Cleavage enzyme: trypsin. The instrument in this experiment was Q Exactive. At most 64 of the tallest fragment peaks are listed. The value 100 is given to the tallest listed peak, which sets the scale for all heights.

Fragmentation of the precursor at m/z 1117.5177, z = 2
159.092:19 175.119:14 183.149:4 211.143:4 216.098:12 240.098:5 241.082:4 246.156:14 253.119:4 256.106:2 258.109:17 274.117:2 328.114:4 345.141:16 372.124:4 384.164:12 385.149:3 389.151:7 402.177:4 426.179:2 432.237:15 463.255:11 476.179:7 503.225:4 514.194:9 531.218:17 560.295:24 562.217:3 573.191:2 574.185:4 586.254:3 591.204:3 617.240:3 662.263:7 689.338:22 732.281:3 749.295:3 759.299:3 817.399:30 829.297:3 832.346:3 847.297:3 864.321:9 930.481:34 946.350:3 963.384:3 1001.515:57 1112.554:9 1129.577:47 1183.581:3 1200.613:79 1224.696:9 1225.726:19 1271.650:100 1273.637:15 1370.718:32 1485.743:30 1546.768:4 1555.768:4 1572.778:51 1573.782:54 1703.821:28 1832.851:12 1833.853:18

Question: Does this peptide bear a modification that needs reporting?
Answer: No modification to report.

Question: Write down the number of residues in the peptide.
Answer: It contains 19 residues.

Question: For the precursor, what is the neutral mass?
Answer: Evaluating 2 × (m/z − 1.00728) gives 2233.021 Da.

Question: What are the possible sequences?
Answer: WSQEMSDVAAQALQEQWAR - 99%

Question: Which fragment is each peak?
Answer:
159.092 → immonium W
175.119 → y1+
216.098 → int. SQ
240.098 → int. QE-H2O
246.156 → y2+
256.106 → b2-H2O+
258.109 → int. QE
274.117 → b2+
345.141 → int. SQE
384.164 → b3-H2O+
385.149 → b3-NH3+
389.151 → int. QEM
402.177 → b3+
432.237 → y3+
476.179 → int. SQEM
503.225 → a4+
514.194 → b4-NH3+
531.218 → b4+
560.295 → y4+
662.263 → b5+
689.338 → y5+
749.295 → b6+
817.399 → y6+
847.297 → b7-NH3+
864.321 → b7+
930.481 → y7+
963.384 → b8+
1001.515 → y8+
1112.554 → y9-NH3+
1129.577 → y9+
1183.581 → y10-NH3+
1200.613 → y10+
1271.650 → y11+
1370.718 → y12+
1485.743 → y13+
1555.768 → y14-NH3+
1572.778 → y14+
1573.782 → y14+ M+1
1703.821 → y15+
1832.851 → y16+
1833.853 → y16+ M+1

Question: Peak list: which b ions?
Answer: b2, b3, b4, b5, b6, b7 and b8.